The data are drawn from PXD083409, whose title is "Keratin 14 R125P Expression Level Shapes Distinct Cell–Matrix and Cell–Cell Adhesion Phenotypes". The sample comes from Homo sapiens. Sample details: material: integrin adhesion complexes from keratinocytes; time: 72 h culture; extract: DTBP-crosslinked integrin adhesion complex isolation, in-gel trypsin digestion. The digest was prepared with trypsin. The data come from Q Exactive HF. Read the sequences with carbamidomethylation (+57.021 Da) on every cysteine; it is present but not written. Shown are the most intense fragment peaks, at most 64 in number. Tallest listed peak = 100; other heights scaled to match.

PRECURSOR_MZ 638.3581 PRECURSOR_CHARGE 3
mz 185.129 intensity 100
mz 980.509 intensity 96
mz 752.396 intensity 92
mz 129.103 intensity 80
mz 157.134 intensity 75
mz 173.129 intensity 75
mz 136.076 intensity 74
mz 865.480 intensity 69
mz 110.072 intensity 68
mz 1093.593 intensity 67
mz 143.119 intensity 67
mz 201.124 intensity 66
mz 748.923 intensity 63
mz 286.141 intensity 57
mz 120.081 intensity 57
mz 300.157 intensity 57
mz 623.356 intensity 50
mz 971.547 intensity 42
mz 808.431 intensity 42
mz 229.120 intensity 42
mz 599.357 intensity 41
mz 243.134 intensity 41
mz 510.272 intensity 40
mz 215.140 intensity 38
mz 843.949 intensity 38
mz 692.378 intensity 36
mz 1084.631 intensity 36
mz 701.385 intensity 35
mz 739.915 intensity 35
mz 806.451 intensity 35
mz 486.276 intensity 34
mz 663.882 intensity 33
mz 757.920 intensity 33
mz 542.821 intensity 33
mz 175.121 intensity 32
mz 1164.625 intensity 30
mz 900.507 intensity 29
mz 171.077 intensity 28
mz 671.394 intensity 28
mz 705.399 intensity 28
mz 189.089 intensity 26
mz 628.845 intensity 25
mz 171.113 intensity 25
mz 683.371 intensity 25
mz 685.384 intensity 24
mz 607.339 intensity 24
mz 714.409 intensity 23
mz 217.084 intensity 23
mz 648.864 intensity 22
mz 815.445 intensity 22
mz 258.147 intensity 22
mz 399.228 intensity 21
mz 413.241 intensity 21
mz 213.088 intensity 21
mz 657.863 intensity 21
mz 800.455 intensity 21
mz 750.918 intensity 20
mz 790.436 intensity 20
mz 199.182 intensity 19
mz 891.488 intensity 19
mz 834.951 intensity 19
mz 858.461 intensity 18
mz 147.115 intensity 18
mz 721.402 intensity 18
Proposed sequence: VALM[+15.9949]LGVEIHVNVEFVK
Reliability: 90%
Elemental formula: C88H145N21O24S; Error: +1.7 ppm; Intensity explained: 29%; Backbone bonds with an ion: 7 of 16; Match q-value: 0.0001; Species: Homo sapiens; Measured neutral mass: 1912.052 Da; Order not fixed by the main ion series: V1-A2, M4-L5, G6-V7, H10-V16
Annotation: {"110.072": "Imm-H", "120.081": "Imm-F", "129.103": "y1-18", "143.119": "a2", "147.115": "y1", "171.113": "b2", "286.141": "int(GVE)", "399.228": "int(LGVE)", "486.276": "y8^2", "542.821": "y9^2", "607.339": "y10^2", "685.384": "y12^2", "752.396": "b14-17^2", "806.451": "y14-18^2", "815.445": "y14^2", "971.547": "y8", "1084.631": "y9"}